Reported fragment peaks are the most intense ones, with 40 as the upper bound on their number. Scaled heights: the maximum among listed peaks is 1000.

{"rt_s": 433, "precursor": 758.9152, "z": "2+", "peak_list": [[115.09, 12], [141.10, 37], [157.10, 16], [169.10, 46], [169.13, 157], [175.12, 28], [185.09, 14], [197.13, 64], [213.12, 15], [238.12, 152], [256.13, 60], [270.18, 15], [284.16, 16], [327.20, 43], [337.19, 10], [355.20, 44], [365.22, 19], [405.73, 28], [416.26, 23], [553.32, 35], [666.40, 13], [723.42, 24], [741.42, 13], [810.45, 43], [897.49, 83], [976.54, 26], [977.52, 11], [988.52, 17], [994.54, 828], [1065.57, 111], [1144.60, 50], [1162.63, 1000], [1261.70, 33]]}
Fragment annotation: 175.12 is y1 | 416.26 is y4 | 553.32 is y5 | 666.40 is y6 | 723.42 is y7 | 810.45 is y8 | 405.73 is y8++ | 897.49 is y9 | 994.54 is y10 | 1065.57 is y11 | 1162.63 is y12 | 1261.70 is y13 | 256.13 is b3 | 355.20 is b4 | 976.54 is y10-H2O | 977.52 is y10-NH3 | 238.12 is b3-H2O | 337.19 is b4-H2O | 327.20 is a4 | 141.10 is int. PA-CO | 157.10 is int. SP-CO | 169.10 is int. PA | 169.13 is int. PV-CO | 185.09 is int. SP | 197.13 is int. PV | 365.22 is int. PVPA
Interpretation: ASPVPAPSSGLHAAVR, 98%
Modified residues: none; Chemical formula: C66H109N21O20; Precursor error: +0.0 ppm; Cleavages seen: 11 of 15; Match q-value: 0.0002; Neutral mass: 1515.816 Da; Order taken from the database: A1-P3, A13-V15

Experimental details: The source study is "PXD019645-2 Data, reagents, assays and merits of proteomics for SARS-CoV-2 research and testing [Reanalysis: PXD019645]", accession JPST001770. Enzyme: trypsin. The peptides were measured on Orbitrap Fusion Lumos.